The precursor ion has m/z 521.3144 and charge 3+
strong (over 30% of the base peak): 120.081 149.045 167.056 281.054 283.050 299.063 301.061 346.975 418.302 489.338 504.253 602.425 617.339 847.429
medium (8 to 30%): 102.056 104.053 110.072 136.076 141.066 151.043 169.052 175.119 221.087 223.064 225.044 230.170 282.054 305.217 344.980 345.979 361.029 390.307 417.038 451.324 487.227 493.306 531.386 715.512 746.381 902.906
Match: (tmtpro)-LALLTELSQNR
How sure: secure
Molecular formula: C62[13C]7H121N17[15N]2O21
Error: +3.4 ppm
Explained intensity: 39%
Bonds covered: 8 of 10
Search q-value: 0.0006
Source protein: Vacuolar protein sorting-associated protein 8 homolog (Vps8, Q0P5W1)
Location: 1379-1389
Protein's organism: Mus musculus
Order taken from the database: S8-N10
What each peak is: 102.056: immonium E | 175.119: y(1) | 305.217: tag ion | 390.307: a(1) | 418.302: b(1) | 487.227: y(4)-NH3 | 489.338: b(2) | 504.253: y(4) | 602.425: b(3) | 617.339: y(5) | 715.512: b(4) | 746.381: y(6) | 847.429: y(7)

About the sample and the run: In terms of species, the sample is from Mus musculus. Experimental condition: material: medial prefrontal cortex. Proteins were subjected to digestion with trypsin. Note that the instrument was Orbitrap Fusion Lumos.